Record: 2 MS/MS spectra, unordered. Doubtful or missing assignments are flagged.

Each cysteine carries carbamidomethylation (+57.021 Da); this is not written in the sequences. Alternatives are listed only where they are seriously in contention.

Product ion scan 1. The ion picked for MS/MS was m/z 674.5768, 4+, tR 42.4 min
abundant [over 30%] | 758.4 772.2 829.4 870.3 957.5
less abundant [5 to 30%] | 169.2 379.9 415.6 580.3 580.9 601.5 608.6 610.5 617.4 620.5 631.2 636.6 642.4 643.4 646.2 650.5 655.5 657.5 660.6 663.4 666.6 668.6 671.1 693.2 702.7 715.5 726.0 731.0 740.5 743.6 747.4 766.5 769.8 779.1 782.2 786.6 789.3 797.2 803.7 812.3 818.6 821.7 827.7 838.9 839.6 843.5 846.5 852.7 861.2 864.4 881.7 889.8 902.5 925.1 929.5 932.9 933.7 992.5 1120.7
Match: LREDEN(deam)AQPVGTTYQKTDAAVEMK
Match probability: 95%
PTMs: deamidation on N6
Monoisotopic mass: 2694.2807 Da
Precursor mass error: -1.0 ppm
Share of listed intensity explained: 49%
Cleavages seen: 12 of 23
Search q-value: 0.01
Precursor neutral mass: 2694.278 Da
Annotated peaks:
y16^2	870.3
b6	758.4
y14^2	772.2
b8	957.5
b7	829.4
y15^2	821.7
b7^2	415.6
y8	864.4
y8-H2O	846.5
b5	643.4
y17-H2O^2	925.1
y9	992.5
y13^2	743.6
y11^2	642.4
y12^2	693.2
b15-H2O^2	843.5
b6^2	379.9
a8	929.5
y10	1120.7
b15^2	852.7

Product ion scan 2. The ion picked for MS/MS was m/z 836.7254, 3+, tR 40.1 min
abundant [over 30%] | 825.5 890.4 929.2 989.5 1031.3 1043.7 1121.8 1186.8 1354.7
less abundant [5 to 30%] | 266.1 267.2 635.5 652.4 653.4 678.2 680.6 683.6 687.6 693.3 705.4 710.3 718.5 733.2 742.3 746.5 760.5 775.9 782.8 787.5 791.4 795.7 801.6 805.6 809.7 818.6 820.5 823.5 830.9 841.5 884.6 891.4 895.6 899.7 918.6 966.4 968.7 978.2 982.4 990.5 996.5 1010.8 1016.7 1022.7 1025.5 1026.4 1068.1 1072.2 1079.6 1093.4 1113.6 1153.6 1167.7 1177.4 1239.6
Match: HQ(deam)GVMVGMGQKDSYVGDEAQSKR
Match probability: 70%
Precursor neutral mass: 2507.154 Da
Annotated peaks:
y21^2	1121.8
y8	890.4
y19^2	1043.7
y12	1354.7
y9	989.5
y15-H2O^2	825.5
y18^2	978.2
y11	1239.6
precursor-H2O^3	830.9
y8 13C	891.4
y6	718.5
b12^2	635.5
b14^2	760.5
b2	267.2
y20^2	1093.4
b8	841.5
b22^2	1167.7
y9 13C	990.5
b7	710.3
b8-H2O	823.5

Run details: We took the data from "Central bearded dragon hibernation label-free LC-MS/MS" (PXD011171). Species of origin: Pogona vitticeps. The peptides result from digestion with trypsin. Acquired on Orbitrap Fusion Lumos. Expect fragment mass errors of up to 0.5 m/z.